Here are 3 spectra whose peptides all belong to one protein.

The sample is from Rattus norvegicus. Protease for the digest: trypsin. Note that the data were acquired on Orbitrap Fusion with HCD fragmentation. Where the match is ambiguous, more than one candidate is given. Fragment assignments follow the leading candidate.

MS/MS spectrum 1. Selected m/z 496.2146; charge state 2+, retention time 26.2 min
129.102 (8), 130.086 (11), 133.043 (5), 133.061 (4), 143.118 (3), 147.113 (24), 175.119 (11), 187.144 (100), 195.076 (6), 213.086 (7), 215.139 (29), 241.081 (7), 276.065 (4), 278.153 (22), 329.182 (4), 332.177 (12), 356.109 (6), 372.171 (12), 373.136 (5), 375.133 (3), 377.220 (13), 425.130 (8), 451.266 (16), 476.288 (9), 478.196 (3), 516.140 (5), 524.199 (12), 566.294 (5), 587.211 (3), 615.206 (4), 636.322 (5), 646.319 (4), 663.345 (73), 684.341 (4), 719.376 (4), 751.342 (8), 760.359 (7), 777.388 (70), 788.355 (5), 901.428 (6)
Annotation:
- y1 +K, 147.113
- y2 +M, 278.153
- y3 +V, 377.220
- y4 +V, 476.288
- y5 +C(+57.02), 636.322
- y6 +D, 751.342
- b2 +(-17.03)-QE, 241.081
- b3 +D, 356.109
- b4 +C(+57.02), 516.140
- b5 +V, 615.206
- y1-H2O, 129.102
- y1-NH3, 130.086
- a2, 213.086
- a5, 587.211
- int. DC(+57.02)V, 375.133
- Imm-C(cam), 133.043
Possible sequences:
  (-17.03)-QEDC(+57.02)VVMK (0.99)

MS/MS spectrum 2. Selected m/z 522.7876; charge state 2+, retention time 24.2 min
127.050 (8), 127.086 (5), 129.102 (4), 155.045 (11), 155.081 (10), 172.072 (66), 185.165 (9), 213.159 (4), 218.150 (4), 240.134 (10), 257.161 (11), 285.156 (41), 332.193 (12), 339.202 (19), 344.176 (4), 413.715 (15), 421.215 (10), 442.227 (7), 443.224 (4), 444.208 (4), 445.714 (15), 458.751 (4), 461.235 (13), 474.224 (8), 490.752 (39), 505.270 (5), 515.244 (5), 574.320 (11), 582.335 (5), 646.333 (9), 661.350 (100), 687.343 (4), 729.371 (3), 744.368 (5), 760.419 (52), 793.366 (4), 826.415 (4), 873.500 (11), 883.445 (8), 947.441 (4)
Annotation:
- y2 +AK, 218.150
- y3 +N, 332.193
- y4 +E, 461.235
- y5 +I, 574.320
- y6 +S, 661.350
- y7 +V, 760.419
- y8 +L, 873.500
- b2 +GN, 172.072
- b3 +L, 285.156
- y1-H2O, 129.102
- y4-H2O, 443.224
- y4-NH3, 444.208
- b2-NH3, 155.045
- a3, 257.161
- int. LV-CO, 185.165
- int. LV, 213.159
Possible sequences:
  GNLVSIENAK (0.99)

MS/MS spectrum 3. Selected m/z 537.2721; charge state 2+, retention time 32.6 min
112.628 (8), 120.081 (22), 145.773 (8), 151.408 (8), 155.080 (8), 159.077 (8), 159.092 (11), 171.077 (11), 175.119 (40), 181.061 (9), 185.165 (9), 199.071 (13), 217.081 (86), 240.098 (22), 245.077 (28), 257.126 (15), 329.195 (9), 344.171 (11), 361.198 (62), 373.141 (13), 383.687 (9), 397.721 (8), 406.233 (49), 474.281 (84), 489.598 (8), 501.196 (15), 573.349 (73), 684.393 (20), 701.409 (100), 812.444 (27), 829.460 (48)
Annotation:
- y1 +R, 175.119
- y2 +W, 361.198
- y3 +I, 474.281
- y4 +V, 573.349
- y5 +Q, 701.409
- y6 +Q, 829.460
- b2 +DE, 245.077
- b3 +Q, 373.141
- b4 +Q, 501.196
- y2-NH3, 344.171
- y5-NH3, 684.393
- y6-NH3, 812.444
- a2, 217.081
- int. QQ, 257.126
- Imm-W, 159.092
Possible sequences:
  DEQQVIWR (0.99)

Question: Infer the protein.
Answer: Macrophage mannose receptor 1 (Mrc1, D3ZD31).

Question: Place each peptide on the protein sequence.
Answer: QEDCVVMK (467-474), DEQQVIWR (701-708), GNLVSIENAK (988-997).

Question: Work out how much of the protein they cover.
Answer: Residue count: 26 covered of 1463 total (2%).